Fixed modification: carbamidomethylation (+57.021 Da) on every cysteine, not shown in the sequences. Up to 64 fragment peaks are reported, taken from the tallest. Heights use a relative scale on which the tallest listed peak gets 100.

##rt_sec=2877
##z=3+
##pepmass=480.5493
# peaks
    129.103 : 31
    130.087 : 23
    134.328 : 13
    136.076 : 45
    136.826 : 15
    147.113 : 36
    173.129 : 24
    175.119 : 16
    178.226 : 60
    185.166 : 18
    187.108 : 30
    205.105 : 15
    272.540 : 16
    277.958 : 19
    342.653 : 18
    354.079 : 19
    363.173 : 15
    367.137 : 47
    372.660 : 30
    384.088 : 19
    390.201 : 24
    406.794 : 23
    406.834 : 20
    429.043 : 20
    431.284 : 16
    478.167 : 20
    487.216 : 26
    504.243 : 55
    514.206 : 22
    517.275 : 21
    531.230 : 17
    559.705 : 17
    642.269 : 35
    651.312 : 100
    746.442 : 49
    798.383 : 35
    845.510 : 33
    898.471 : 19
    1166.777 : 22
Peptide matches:
* GGHDFQFFNNEK | 0.99
Modifications: none
Calculated monoisotopic mass: 1438.6266 Da
Precursor error: -0.4 ppm
Backbone bonds with an ion: 7 of 11
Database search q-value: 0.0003
From protein: Chromatin remodeling protein, putative (PBANKA_0942700, A0A509AKD2)
Residues: 882-893
Species: Plasmodium berghei
Identified fragments:
y1-H2O 129.103
y1-NH3 130.087
y1 147.113
b4 367.137
y3 390.201
y4-NH3 487.216
y4 504.243
b5 514.206
b6 642.269
y5 651.312
y6 798.383

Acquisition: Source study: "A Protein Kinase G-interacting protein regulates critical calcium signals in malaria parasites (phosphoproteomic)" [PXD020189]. The sample derives from Plasmodium berghei ANKA. Proteins separated by SDS-PAGE, 180-220 kDa band excised, in-gel trypsin digestion, TiO2 then Fe-NTA phosphopeptide enrichment; nanoLC C18 90 min gradient, Orbitrap Fusion Lumos DDA with HCD. Sample conditions: strain: ANKA. Digestion protease: trypsin. Measured on Orbitrap Fusion Lumos.